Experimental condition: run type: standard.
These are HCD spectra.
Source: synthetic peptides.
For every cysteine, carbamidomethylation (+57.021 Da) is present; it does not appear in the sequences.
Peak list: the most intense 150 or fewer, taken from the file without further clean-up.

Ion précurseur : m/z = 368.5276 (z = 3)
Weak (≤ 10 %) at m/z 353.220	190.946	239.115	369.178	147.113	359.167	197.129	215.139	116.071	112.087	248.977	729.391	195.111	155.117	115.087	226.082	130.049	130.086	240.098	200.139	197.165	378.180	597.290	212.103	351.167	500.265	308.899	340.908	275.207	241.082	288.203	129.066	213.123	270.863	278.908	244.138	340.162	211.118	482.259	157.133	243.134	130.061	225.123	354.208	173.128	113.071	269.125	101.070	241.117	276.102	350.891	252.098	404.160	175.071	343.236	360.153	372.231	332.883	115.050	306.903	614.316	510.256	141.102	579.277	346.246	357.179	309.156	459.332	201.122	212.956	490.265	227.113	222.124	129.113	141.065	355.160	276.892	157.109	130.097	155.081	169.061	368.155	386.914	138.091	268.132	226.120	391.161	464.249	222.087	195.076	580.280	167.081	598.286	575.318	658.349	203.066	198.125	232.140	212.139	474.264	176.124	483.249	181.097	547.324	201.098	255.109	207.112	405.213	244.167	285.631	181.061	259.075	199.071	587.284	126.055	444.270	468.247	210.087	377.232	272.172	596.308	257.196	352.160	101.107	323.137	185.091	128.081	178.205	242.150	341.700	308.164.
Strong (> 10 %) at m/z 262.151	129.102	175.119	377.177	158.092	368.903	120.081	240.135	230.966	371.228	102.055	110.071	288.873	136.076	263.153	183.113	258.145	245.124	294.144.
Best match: KELENLDSR (0.99)
Modifications: none | Chemical formula: C45H78N14O18 | Backbone bonds with an ion: 6 of 8 | Precursor neutral mass: 1102.561 Da
Ions assigned: 101.107 = a1; 102.055 = E immonium; 112.087 = R-17 immonium; 129.113 = R immonium; 157.109 = y1-18; 158.092 = y1-17; 175.071 = internal DS-28; 175.119 = y1; 176.124 = y1 iso1; 203.066 = internal DS; 215.139 = internal EL-28; 225.123 = internal EL-18; 240.135 = b2-18; 241.117 = b2-17; 243.134 = internal EL; 244.138 = y2-18; 245.124 = y2-17; 258.145 = b2; 262.151 = y2; 263.153 = y2 iso1; 294.144 = y5-17^2+; 343.236 = a3; 353.220 = b3-18; 357.179 = internal LEN; 359.167 = y3-18; 360.153 = y3-17; 371.228 = b3; 372.231 = b3 iso1; 377.177 = y3; 378.180 = y3 iso1; 482.259 = b4-18; 483.249 = b4-17; 490.265 = y4; 587.284 = y5-17; 596.308 = b5-18; 597.290 = b5-17; 614.316 = b5